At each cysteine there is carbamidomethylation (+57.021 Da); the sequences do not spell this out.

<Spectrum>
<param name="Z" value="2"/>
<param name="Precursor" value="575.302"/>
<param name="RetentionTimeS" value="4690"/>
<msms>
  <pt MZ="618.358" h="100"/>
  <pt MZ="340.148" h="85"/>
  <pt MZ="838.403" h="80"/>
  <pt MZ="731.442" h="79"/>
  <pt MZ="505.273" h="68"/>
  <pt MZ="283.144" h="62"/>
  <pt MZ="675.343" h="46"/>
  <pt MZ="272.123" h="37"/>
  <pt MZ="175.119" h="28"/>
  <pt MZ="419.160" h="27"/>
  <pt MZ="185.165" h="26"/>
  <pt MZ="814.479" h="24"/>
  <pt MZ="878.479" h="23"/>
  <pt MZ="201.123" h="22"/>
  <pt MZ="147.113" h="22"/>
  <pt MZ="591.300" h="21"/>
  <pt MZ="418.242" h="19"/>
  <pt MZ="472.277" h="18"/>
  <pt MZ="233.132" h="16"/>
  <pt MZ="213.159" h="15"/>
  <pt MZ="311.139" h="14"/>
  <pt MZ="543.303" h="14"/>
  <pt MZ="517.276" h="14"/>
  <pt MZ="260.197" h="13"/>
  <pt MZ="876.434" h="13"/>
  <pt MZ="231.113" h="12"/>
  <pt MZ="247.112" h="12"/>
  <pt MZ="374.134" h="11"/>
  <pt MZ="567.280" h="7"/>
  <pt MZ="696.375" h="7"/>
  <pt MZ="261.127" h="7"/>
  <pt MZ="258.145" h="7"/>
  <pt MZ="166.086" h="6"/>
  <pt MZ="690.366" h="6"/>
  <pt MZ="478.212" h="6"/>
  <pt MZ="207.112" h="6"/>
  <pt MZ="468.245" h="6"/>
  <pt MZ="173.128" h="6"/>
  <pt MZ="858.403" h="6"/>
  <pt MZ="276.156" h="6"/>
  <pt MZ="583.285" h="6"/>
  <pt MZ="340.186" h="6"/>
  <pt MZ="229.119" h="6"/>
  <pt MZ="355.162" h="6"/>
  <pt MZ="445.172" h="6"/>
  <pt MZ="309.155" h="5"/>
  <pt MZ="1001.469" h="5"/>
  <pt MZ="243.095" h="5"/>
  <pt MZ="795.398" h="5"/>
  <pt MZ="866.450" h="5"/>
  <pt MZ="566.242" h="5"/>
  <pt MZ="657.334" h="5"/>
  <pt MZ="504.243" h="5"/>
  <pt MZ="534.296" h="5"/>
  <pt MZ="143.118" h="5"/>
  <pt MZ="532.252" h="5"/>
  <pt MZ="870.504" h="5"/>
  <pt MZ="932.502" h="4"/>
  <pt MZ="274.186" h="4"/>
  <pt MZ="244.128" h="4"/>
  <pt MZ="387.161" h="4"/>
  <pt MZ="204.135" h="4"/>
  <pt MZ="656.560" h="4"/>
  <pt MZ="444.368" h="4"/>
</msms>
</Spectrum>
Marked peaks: 175.12 y(1); 244.13 a(3); 258.15 int(LSG); 272.12 b(3); 274.19 y(2); 355.16 b(4)-64; 418.24 y(4); 419.16 b(4); 468.25 b(5)-64; 505.27 y(5); 543.30 parent-64^2; 618.36 y(6); 731.44 y(7); 814.48 y(8)-64; 858.40 b(9)-18; 878.48 y(8)
Rank 1: GDVM[Oxidation]ILSGSVR
Confidence: almost certain
Alternatives: none found
Modified residues: oxidation on M4
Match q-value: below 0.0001
Protein match: Endonuclease MutS2 (mutS, Q6MNH7)
Residues: 650-660
Protein's organism: Bdellovibrio bacteriovorus
Observed mass: 1148.589 Da
Residues whose order the peaks leave open: G1-V3, G8-S9
Apparently also in the isolation window: QFDAVLSDEK (2+, m/z 576.28): 147.11 y(1); 276.16 y(2); 478.21 y(4); 591.30 y(5); 690.37 y(6); 876.43 y(8)

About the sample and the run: The sample: organism: Bdellovibrio bacteriovorus; material: cells; extract: whole cell extract; method: Q Exactive, HCD, 120 min gradient. The proteins had been digested by trypsin. Tandem mass spectra were obtained by HCD.